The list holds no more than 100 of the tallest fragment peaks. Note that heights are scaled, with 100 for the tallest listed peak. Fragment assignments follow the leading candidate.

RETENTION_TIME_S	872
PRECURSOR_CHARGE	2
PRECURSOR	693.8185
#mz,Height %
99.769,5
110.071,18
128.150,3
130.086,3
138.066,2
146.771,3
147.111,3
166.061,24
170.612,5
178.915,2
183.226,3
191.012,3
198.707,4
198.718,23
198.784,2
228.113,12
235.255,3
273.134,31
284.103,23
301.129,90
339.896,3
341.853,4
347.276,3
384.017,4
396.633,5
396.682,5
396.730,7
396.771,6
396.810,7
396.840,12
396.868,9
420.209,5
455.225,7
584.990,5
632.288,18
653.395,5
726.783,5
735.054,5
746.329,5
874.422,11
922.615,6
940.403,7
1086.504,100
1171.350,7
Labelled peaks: 110.071 = H immonium, 130.086 = y1-NH3, 147.111 = y1, 273.134 = a2, 301.129 = b2, 420.209 = y4, 455.225 = int. PDKN, 632.288 = y6, 746.329 = y7, 874.422 = y8, 1086.504 = y10
Suggested sequence: YHPDKNPDSADK [0.99]
Modified residues: none; Calculated monoisotopic mass: 1385.6212 Da; Mass error: +0.9 ppm; Matched intensity: 56%; Measured neutral mass: 1385.622 Da

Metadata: Derived from Schistosoma mansoni. The sample: material: esophageal fragment; time: adult, 45 days after mouse infection. Proteins were proteolysed with trypsin.